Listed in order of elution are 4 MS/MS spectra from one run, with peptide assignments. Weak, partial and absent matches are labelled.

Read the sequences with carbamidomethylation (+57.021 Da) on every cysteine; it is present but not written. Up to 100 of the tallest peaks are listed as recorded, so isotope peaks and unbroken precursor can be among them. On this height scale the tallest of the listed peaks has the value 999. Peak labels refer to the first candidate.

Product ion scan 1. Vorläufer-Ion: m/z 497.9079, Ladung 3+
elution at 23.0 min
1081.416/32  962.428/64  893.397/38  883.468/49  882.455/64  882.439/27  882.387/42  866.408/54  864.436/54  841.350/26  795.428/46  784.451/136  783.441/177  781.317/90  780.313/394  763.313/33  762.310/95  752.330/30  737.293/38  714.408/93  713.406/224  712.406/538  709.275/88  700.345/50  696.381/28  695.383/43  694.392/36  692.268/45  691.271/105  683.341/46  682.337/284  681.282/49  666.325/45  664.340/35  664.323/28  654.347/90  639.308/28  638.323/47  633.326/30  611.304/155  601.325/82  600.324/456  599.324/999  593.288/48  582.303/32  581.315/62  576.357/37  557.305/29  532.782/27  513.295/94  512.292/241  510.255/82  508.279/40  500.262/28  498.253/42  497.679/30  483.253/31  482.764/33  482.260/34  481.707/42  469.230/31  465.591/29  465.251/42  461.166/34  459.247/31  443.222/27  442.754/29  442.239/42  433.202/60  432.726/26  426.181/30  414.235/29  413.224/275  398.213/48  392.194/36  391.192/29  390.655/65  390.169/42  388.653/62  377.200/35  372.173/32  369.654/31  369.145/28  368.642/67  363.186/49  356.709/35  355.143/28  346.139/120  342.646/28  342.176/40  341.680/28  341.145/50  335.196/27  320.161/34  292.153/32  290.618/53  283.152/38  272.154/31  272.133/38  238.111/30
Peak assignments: y3+ +THR (413.224), y4+ +V (512.292), y5+ +S (599.324), y6+ +L (712.406), y6++ (356.709), y7+ +A (783.441), y8++ +T (442.754), b3+ +RHS[Phospho] (461.166), b5+ +FT (709.275), b5++ (355.143), b6+ +A (780.313), b6++ (390.655), b7+ +L (893.397), y5-H2O+ (581.315), y5-NH3+ (582.303), y6-H2O+ (694.392), y6-NH3+ (695.383), b3-H3PO4+ (363.186), b4-H3PO4+ (510.255), b5-H3PO4+ (611.304), b5-H2O+ (691.271), b5-H2O++ (346.139), b6-H3PO4+ (682.337), b6-H2O+ (762.310), b6-H3PO4++ (341.680), b7-H3PO4+ (795.428), b7-H3PO4++ (398.213), b8-H3PO4+ (882.455), b8-H2O+ (962.428), b8-H2O++ (481.707), a5+ (681.282), precursor-H3PO4+++ (465.251), internal-FTA (320.161), y4+ isotope (513.295), y5+ isotope (600.324), y5+ 2nd isotope (601.325), b6-H3PO4+ isotope (683.341), y6-NH3+ isotope (696.381), y6+ isotope (713.406), y6+ 2nd isotope (714.408), b6-H2O+ isotope (763.313), b6+ isotope (781.317), y7+ isotope (784.451)
Possible sequences:
1. RHS[Phospho]FTALSVTHR - 0.99
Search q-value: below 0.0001

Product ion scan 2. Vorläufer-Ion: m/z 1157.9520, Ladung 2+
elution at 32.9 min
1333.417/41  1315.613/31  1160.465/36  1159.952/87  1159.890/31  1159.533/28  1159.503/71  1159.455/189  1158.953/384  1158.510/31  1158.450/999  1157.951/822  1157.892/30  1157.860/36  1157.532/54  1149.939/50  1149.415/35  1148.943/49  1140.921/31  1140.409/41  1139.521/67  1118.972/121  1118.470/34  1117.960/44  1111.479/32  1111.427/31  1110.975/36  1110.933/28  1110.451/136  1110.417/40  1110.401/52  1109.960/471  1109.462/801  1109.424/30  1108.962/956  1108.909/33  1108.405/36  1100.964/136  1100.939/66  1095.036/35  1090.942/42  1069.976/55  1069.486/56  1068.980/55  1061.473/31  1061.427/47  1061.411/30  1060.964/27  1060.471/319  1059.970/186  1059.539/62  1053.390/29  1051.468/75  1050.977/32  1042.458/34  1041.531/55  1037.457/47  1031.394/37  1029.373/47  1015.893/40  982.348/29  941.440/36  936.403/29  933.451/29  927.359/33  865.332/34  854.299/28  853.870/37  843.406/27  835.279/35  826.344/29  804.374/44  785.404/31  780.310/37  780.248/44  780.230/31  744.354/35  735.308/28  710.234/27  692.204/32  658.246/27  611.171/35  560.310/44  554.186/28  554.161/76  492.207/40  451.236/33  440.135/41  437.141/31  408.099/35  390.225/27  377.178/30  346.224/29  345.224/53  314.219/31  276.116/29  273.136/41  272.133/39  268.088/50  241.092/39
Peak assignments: y3+ +GIR (345.224), y6+ +GAS (560.310), b2+ +RD (272.133), b4+ +S[Phospho]D (554.161), b5+ +G (611.171), b9+ (982.348), b10+ +A (1053.390), y8-H2O+ (785.404), precursor-H3PO4++ (1108.962), precursor-H2O++ (1148.943), precursor-NH3++ (1149.415), precursor-H3PO4++ isotope (1109.462), precursor-H3PO4++ 2nd isotope (1109.960)
Possible sequences:
1. RDS[Phospho]DGANSVAS[Phospho]YENEGASGIR - 0.50
2. RDS[Phospho]DGANSVASYENEGAS[Phospho]GIR - 0.25
3. RDS[Phospho]DGANSVASY[Phospho]ENEGASGIR - 0.05
4. another sequence or form - 0.20

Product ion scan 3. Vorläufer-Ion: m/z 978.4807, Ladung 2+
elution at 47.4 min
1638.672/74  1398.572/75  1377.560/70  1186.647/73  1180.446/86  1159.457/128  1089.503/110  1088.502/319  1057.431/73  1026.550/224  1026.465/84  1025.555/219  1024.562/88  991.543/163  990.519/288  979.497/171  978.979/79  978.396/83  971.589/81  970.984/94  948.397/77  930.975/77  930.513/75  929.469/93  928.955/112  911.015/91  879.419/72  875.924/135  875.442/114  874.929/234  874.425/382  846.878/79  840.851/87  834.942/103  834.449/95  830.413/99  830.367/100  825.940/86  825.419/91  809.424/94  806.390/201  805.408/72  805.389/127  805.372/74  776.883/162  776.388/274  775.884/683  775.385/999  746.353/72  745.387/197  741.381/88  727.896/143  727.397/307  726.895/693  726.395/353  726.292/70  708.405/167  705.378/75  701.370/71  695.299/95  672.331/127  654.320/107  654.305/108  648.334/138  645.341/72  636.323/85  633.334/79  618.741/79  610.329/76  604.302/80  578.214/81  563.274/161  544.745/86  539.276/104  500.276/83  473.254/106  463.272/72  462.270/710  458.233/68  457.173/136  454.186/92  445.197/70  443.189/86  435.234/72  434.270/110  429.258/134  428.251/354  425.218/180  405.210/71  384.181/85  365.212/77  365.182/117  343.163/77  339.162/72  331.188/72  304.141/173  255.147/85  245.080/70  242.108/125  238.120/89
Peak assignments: y4+ (428.251), y7+ +PVT[Phospho] (805.389), y10+ +PGE (1088.502), y10++ (544.745), y15++ (775.385), b7+ (672.331), y10-H3PO4+ (990.519), y12-H3PO4+ (1186.647), y15-H3PO4++ (726.395), b7-H2O+ (654.320), internal-PPAPV (462.270), y4+ isotope (429.258), internal-PPAPV isotope (463.272), y15++ isotope (775.884), y15++ 2nd isotope (776.388), y15++ 3rd isotope (776.883), y10+ isotope (1089.503)
Possible sequences:
1. ASTFPPAPVPGEPVT[Phospho]PPSK - 0.90
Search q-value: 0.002

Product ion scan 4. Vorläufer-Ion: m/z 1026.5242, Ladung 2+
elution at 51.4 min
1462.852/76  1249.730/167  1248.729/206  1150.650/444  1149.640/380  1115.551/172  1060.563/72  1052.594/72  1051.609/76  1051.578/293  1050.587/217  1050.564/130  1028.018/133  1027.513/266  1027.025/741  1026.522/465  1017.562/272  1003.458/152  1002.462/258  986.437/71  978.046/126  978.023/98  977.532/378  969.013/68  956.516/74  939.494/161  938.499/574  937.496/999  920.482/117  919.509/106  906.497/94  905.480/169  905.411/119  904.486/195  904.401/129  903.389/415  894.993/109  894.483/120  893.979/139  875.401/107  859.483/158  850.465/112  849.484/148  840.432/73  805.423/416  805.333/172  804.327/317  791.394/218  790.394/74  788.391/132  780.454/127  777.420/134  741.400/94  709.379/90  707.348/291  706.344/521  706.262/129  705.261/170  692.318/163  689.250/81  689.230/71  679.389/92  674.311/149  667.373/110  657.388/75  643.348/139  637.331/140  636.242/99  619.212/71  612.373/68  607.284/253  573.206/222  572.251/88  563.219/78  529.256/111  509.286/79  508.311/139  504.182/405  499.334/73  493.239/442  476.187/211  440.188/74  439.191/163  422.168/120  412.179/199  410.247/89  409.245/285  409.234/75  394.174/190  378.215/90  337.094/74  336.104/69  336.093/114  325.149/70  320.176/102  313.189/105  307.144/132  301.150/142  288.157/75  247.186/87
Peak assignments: y8+ (903.389), y9+ +V (1002.462), y10+ +I (1115.551), b8+ (937.496), b9+ +I (1050.587), b10+ +V (1149.640), b15++ (840.432), b8-NH3+ (920.482), b13-H2O++ (709.379), precursor++ (1026.522), b8+ isotope (938.499), y9+ isotope (1003.458), precursor++ isotope (1027.025), b10+ isotope (1150.650)
Possible sequences:
1. LHKEMGQLIVQSAEDPEK - 0.60
2. another sequence or form - 0.40

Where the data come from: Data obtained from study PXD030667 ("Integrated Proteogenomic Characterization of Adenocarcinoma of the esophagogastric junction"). The material is from Homo sapiens. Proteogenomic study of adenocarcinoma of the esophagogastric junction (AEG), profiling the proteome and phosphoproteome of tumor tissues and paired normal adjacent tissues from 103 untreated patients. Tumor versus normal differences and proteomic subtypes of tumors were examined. The proteins were cleaved with trypsin. The spectra were recorded on autoflex.